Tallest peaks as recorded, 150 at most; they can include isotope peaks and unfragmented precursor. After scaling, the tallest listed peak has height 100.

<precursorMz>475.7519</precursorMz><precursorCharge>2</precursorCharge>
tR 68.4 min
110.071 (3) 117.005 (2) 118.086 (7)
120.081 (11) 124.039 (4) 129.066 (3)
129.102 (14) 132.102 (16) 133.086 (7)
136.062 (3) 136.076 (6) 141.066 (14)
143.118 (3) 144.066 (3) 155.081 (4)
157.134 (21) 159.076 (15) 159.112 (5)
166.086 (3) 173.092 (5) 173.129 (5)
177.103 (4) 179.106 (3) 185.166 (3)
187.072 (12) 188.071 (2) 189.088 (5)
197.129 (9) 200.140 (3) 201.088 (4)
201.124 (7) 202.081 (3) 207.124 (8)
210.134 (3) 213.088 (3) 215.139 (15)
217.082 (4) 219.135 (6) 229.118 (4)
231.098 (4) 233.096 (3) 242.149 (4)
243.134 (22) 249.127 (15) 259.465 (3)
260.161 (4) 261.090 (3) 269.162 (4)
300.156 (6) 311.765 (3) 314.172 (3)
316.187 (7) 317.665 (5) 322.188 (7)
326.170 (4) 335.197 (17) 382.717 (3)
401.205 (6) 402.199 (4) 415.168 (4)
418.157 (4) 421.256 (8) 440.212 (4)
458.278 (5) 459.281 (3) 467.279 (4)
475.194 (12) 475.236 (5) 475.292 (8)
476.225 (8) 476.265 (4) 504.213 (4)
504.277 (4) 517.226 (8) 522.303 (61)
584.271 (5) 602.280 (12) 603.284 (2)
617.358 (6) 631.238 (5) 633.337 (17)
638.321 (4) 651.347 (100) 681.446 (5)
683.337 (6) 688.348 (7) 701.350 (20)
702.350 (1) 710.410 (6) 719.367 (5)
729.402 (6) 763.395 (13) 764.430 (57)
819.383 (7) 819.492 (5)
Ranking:
1) GEIETVRF	very strong, 99%
Mods: none | Formula: C42H67N11O14 | Error: +2.5 ppm | Bonds covered: 6 of 7 | Taxon: Homo sapiens | Precursor neutral mass: 949.489 Da
Peak annotations: 120.081 imm. F, 159.076 a2, 166.086 y1, 173.129 int(TV-CO), 187.072 b2, 201.124 int(TV), 213.088 int(ET-H2O), 215.139 int(EI-CO), 231.098 int(ET), 243.134 int(EI), 300.156 b3, 317.665 y5-NH3++, 322.188 y2, 382.717 y6++, 421.256 y3, 522.303 y4, 633.337 y5-H2O, 651.347 y5, 764.430 y6

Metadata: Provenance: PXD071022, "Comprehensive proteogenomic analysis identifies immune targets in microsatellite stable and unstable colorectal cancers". The origin of the sample is Homo sapiens. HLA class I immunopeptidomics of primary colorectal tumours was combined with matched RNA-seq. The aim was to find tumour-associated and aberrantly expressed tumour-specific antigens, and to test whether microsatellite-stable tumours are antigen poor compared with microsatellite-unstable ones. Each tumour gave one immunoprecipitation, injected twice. Sample details: material: primary tumor tissue (colon); clinical group: colorectal adenocarcinoma; extract: HLA class I peptides (W6/32 immunoprecipitation). The workflow contained no protease digestion step. Note that the instrument was Orbitrap Ascend.